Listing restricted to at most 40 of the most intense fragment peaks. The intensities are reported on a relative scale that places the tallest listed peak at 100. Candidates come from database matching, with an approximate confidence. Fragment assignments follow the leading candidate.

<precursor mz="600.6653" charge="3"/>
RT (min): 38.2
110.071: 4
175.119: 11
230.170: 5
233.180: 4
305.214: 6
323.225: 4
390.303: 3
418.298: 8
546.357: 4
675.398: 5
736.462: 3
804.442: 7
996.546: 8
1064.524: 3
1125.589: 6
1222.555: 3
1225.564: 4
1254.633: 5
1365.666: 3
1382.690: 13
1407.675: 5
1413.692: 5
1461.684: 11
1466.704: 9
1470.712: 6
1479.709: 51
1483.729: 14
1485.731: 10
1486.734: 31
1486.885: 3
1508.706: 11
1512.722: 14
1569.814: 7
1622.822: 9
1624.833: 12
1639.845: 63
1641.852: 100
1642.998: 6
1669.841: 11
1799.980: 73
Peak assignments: 175.119: y1 +R, 736.462: y3 +K[+304.2071]E, 996.546: y5 +ME, 1125.589: y6 +E, 1254.633: y7 +E, 1382.690: y8 +Q, 418.298: b1 +[+304.2071]-I, 546.357: b2 +Q, 675.398: b3 +E, 804.442: b4 +E, 1064.524: b6 +ME, 1365.666: y8-NH3, 390.303: a1, 1799.980: precursor, 305.214: cleaved tag
Top candidate: [+304.2071]-IQEEMEK[+304.2071]ER
How sure: 0.90
Mods: a TMTpro tag on the N-terminus and a TMTpro tag on K7; Explained intensity: 28%; Cleavages seen: 6 of 8; Observed mass: 1798.974 Da; Order taken from the database: M5-E6, K7-E8

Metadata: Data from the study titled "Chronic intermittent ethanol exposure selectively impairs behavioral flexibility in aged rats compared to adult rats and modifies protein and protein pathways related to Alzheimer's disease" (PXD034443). The biological material was derived from Rattus norvegicus. The sample: material: hippocampus; time: aged (70 weeks old at start); tmt mix: ethanol gavage and water gavage rats; fraction: 17. Protein cleavage by trypsin. The data come from Q Exactive HF.